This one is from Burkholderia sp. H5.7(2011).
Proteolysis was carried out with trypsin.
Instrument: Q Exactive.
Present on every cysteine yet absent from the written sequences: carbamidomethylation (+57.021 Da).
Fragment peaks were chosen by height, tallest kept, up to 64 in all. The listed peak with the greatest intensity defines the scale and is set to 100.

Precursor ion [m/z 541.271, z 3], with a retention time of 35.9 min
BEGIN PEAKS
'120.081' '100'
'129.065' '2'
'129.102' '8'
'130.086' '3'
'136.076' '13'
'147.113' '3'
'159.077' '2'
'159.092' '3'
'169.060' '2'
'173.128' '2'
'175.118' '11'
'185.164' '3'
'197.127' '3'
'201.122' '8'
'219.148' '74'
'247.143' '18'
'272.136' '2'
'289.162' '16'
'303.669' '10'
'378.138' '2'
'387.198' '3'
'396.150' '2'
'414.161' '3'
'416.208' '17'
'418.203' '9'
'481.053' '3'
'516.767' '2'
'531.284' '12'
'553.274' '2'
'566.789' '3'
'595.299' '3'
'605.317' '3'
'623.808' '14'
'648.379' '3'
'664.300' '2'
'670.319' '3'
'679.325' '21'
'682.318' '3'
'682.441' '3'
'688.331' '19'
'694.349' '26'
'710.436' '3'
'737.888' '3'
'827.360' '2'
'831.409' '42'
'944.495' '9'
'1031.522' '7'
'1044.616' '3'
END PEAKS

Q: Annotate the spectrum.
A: 175.12 = y1 +R, 289.16 = y2 +N, 418.20 = y3 +E, 531.28 = y4 +L, 694.35 = y5 +Y, 831.41 = y6 +H, 416.21 = y6^2, 944.50 = y7 +I, 1031.52 = y8 +S, 566.79 = y9^2 +T, 595.30 = y10^2 +G, 623.81 = y11^2 +G, 688.33 = y12^2 +E, 247.14 = b2 +FV, 272.14 = y2-NH3, 679.33 = y12-H2O^2, 219.15 = a2, 159.08 = int GT, 173.13 = int SI-CO, 201.12 = int SI, 120.08 = imm F, 136.08 = imm Y

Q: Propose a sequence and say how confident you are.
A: FVEGGTSIHYLENR
Assignment confidence: confident, 99%